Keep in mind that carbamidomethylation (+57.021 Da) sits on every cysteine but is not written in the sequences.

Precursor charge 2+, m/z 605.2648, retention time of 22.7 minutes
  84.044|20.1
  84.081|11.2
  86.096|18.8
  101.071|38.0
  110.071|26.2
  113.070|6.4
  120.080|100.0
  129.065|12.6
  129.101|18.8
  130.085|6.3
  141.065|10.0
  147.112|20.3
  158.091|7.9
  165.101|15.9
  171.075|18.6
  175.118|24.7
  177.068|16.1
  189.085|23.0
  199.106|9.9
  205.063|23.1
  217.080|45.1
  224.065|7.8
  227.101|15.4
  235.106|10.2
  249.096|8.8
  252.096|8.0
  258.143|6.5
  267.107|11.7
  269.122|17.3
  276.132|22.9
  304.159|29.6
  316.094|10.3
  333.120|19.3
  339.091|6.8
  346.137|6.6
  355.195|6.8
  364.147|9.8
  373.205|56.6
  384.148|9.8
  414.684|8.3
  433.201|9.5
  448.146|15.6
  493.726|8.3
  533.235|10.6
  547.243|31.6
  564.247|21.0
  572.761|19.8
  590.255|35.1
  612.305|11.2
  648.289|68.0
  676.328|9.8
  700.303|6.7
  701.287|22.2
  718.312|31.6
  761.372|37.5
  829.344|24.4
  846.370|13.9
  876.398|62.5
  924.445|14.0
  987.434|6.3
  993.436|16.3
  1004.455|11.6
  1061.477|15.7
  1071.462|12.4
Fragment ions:
147.112 → y1 +K
373.205 → y3 +PE
533.235 → y4 +C
590.255 → y5 +G
718.312 → y6 +Q
846.370 → y7 +Q
993.436 → y8 +F
217.080 → b2 +TD
364.147 → b3 +F
129.101 → y1-H2O
130.085 → y1-NH3
258.143 → y2-H2O
355.195 → y3-H2O
700.303 → y6-H2O
701.287 → y6-NH3
829.344 → y7-NH3
414.684 → y7-H2O++
346.137 → b3-H2O
189.085 → a2
84.044 → E-H2O immonium
84.081 → K-NH3 immonium
101.071 → Q immonium
120.080 → F immonium
Potential peptides:
#1 TDFQQGCPEK, probability 99%
Chemical formula: C50H76N14O19S
Theoretical neutral mass: 1208.5132 Da
Explained intensity: 43%
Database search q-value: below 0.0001
Source protein: Persulfide dioxygenase ETHE1, mitochondrial (ETHE1, A0A671Y3J4)
Location: 207-216
Protein's organism: Sparus aurata
Order not fixed by the main ion series: T1-D2, P8-E9

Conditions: The specimen is from Sparus aurata. Experimental condition: material: skin mucus; treatment: hypoxia. Enzyme: trypsin. Measurements were performed with Q Exactive as the instrument.